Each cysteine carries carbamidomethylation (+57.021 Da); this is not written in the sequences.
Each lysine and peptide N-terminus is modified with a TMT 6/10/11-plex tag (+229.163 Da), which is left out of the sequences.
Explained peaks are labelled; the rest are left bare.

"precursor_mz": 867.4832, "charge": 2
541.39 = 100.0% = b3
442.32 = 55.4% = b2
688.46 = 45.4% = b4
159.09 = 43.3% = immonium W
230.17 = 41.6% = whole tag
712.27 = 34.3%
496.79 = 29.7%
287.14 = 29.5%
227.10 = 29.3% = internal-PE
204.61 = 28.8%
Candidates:
1) VIVFPELSTNTWV [0.85]
2) other [0.15]
Modifications: only the fixed ones
Bonds covered: 3 of 12
Termini: one end was not made by the enzyme
Residues the ladder does not order: V1-I2, P5-V13

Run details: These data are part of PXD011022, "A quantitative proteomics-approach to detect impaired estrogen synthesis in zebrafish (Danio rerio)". Taxonomy: Danio rerio. Experimental condition: material: liver; time: 21 days exposure. Proteolysis was carried out with trypsin. Instrument of acquisition: Q Exactive.